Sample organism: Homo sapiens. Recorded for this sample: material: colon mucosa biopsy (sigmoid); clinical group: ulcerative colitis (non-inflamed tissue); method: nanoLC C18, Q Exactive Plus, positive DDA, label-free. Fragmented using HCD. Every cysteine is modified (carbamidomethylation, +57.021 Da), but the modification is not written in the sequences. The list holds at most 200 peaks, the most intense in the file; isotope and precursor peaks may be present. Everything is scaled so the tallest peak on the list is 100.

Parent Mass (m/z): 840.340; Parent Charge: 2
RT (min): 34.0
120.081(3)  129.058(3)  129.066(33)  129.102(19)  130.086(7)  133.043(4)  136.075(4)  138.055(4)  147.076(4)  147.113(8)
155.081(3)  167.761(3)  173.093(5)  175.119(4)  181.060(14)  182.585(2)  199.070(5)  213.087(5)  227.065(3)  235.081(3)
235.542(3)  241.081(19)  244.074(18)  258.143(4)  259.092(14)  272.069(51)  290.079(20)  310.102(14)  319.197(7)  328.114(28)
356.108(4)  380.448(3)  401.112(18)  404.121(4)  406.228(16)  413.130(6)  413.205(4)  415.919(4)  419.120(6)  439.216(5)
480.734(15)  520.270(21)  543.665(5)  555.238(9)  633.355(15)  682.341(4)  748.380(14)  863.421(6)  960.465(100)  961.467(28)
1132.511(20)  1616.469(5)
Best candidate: ECEEGDPDDINSTAK (99%)
Formula: C65H102N18O32S | Calculated monoisotopic mass: 1678.6628 Da | Explained intensity: 72% | Source protein: Dynactin subunit 4 (DCTN4, Q9UJW0) | Residues: 343-357 | Species: Homo sapiens | Measured neutral mass: 1678.665 Da
Identified fragments: 960.465 -> y(9) | 272.069 -> b(2)-H2O | 961.467 -> y(9) isotope | 328.114 -> internal DPD | 520.270 -> y(5) | 290.079 -> b(2) | 1132.511 -> y(11) | 241.081 -> internal EE-H2O | 129.102 -> y(1)-H2O | 401.112 -> b(3)-H2O | 406.228 -> y(4) | 633.355 -> y(6) | 480.734 -> y(9)(2+) | 748.380 -> y(7) | 259.092 -> internal EE | 555.238 -> internal PDDIN | 147.113 -> y(1) | 319.197 -> y(3) | 130.086 -> y(1)-NH3 | 419.120 -> b(3) | 213.087 -> internal DP | 173.093 -> internal TA | 133.043 -> C(cam) immonium | 155.081 -> internal TA-H2O